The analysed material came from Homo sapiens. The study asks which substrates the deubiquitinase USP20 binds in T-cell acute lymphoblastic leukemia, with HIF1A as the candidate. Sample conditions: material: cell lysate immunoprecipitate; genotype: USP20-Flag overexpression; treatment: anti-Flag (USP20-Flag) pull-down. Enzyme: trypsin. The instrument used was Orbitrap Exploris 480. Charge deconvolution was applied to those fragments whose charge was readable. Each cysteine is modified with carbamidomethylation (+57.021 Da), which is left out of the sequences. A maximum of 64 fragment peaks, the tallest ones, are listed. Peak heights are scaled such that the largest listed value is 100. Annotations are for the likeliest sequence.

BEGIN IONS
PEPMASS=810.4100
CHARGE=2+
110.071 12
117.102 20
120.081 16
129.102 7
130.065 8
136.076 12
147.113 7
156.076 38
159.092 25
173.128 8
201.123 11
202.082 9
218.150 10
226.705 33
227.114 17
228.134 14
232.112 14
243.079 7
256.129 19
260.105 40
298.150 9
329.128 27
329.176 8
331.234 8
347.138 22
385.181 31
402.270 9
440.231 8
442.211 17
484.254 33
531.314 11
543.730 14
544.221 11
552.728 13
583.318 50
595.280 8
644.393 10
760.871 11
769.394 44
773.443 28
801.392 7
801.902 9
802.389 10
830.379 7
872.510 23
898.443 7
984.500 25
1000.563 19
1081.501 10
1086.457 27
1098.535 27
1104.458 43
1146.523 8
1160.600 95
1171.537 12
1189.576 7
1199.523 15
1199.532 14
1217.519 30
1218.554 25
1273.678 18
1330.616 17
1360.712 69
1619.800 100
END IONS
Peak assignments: 147.113 is y1; 218.150 is y2; 331.234 is y3; 402.270 is y4; 531.314 is y5; 644.393 is y6; 773.443 is y7; 872.510 is y8; 1000.563 is y9; 1160.600 is y10; 1273.678 is y11; 1360.712 is y12; 760.871 is y13 2+; 260.105 is b2; 347.138 is b3; 1218.554 is b10; 129.102 is y1-H2O; 201.123 is y2-NH3; 329.128 is b3-H2O; 442.211 is b4-H2O; 232.112 is a2; 801.392 is prec-H2O 2+; 801.902 is prec-NH3 2+
Candidates:
1. VCSICQVEIEALAK - 0.99
Molecular formula: C68H118N18O23S2 | Error: -0.3 ppm | Matched intensity: 38% | Taxon: Homo sapiens | Observed mass: 1618.805 Da | Termini: one end was not made by the enzyme